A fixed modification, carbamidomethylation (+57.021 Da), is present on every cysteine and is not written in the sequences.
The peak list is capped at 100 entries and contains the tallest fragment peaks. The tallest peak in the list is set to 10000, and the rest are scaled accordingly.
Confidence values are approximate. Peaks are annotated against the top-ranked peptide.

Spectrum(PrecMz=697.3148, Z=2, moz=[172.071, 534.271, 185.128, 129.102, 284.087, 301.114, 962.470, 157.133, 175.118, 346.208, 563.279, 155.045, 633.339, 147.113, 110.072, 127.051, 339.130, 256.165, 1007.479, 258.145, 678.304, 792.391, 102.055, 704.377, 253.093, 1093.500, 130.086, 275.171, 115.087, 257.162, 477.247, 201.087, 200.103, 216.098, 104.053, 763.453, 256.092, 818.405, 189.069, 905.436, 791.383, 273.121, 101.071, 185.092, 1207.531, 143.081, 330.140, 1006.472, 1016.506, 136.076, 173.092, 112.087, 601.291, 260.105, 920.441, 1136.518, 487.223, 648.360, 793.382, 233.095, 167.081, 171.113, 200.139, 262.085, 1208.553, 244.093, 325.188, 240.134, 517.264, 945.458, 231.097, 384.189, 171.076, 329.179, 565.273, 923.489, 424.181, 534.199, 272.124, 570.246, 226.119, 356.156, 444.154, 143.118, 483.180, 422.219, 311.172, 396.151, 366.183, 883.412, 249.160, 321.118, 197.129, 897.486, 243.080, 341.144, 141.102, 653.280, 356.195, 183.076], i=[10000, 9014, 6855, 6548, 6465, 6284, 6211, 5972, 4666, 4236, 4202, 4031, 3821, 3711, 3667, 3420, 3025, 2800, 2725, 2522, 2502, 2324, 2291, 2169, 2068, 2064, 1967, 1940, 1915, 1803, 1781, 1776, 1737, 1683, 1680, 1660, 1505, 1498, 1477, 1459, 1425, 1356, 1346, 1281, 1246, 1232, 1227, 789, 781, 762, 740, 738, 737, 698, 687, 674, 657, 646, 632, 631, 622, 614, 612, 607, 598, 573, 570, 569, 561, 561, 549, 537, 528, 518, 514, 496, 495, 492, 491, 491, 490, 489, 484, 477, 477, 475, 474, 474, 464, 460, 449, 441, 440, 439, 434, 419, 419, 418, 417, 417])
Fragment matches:
* 147.113 = y1
* 275.171 = y2
* 346.208 = y3
* 477.247 = y4
* 534.271 = y5
* 633.339 = y6
* 704.377 = y7
* 818.405 = y8
* 905.436 = y9
* 962.470 = y10
* 1093.500 = y11
* 172.071 = b2
* 301.114 = b3
* 129.102 = y1-H2O
* 130.086 = y1-NH3
* 257.162 = y2-H2O
* 258.145 = y2-NH3
* 329.179 = y3-NH3
* 945.458 = y10-NH3
* 155.045 = b2-NH3
* 284.087 = b3-NH3
* 273.121 = a3
* 143.118 = int(AV-CO)
* 171.113 = int(AV)
* 189.069 = int(MG)
* 200.103 = int(AQ)
* 216.098 = int(NE-CO)
* 244.093 = int(NE)
* 260.105 = int(GMA)
* 330.140 = int(GSNA)
* 101.071 = immonium Q
* 102.055 = immonium E
* 104.053 = immonium M
Proposed sequence: GNEMGSNAVGMAQK, near certain, 99%
Modified residues: none; Molecular formula: C54H92N18O21S2; Calculated monoisotopic mass: 1392.6126 Da; Share of listed intensity explained: 53%; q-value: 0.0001; Protein's organism: Neurospora crassa; Measured neutral mass: 1392.615 Da; Residues the ladder does not order: G1-N2

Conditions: Sampled organism(s): Neurospora crassa. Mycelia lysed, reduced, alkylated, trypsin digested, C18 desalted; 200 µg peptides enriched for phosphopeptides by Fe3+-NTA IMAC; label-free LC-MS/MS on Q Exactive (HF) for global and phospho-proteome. Conditions of this sample: strain: FGSC 2489; genotype: wild type; medium: Vogel's salts, pre-grown on 2% sucrose; treatment: glucomannodextrins; dose: 2 mM; time: 2 minute. The peptides come from proteins digested with trypsin.